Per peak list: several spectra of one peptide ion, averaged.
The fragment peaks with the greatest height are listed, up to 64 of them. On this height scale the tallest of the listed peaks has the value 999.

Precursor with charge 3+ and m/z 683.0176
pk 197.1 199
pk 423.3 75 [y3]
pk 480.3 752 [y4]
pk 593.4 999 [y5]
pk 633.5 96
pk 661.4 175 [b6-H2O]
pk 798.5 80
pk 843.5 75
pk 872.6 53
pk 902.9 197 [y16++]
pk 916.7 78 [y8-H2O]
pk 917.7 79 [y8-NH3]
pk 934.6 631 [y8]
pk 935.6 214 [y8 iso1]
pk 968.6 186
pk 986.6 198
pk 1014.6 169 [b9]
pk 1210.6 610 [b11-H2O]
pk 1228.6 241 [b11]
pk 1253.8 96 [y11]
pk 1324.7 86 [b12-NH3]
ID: ELGIEHN(deam)GYVDLLLGEFK [90%]
Modified residues: deamidation on N7; Calculated mass: 2046.0310 Da; Explained intensity: 83%; Residues the ladder does not order: E1-L2, G3-N7, G8-Y9, E16-K18

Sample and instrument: The sample is from Zea mays. Peptide fragmentation: HCD. Fragment masses are of low resolution, good to about 0.5 m/z.